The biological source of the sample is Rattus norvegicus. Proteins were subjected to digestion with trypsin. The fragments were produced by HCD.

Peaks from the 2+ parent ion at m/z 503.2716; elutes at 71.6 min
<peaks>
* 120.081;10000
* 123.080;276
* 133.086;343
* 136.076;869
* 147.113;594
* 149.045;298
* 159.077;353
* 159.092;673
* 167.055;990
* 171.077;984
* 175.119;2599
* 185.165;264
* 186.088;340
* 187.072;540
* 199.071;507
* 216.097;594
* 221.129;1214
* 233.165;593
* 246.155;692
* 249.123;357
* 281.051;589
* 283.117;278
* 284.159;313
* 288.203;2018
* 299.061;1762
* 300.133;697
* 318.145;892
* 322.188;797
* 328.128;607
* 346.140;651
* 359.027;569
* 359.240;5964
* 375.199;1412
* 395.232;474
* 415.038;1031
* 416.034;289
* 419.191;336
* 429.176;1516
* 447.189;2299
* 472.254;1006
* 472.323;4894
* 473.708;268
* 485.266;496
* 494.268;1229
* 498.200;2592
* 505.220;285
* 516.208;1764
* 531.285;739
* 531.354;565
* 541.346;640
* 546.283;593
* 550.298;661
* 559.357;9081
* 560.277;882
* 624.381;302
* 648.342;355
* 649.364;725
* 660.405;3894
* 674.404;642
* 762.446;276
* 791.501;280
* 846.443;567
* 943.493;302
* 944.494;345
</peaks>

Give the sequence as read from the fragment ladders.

The precursor has m/z 503.2716 and charge 2+, which gives a neutral mass of 1004.529 Da.

y ladder from the C-terminus, baseline water + proton = 19.018:
y1 175.119: +156.101 = R
y2 288.203: +113.084 = L/I
y3 359.240: +71.037 = A
y4 472.323: +113.083 = L/I
y5 559.357: +87.034 = S
y6 660.405: +101.048 = T
Spacing between the final y ion and MH+: 345.13 = an unresolved gap

Beginning at a proton (1.007), read the b ions from the N-terminus:
b 199.071: +198.064 = an unresolved gap
b 346.140: +147.069 = F
b 447.189: +101.049 = T

The steps fix <gap 198.064>FTSLALR, where a mass stands for residues that they leave open. Mass does not tell L from I, so L stands for either.

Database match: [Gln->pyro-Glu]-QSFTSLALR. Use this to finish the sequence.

198.064 = [Gln->pyro-Glu]-QS (calculated 198.064)
Whole peptide: calculated 1004.529 Da, measured 1004.529.

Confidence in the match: firm, 99%
Annotation: 120.081 imm. F, 171.077 a2, 175.119 y1, 199.071 b2, 221.129 int. FT-CO, 249.123 int. FT, 288.203 y2, 318.145 a3, 328.128 b3-H2O, 346.140 b3, 359.240 y3, 395.232 y7-H2O^2+, 419.191 a4, 429.176 b4-H2O, 447.189 b4, 472.323 y4, 494.268 parent-H2O^2+, 516.208 b5-H2O, 541.346 y5-H2O, 559.357 y5, 660.405 y6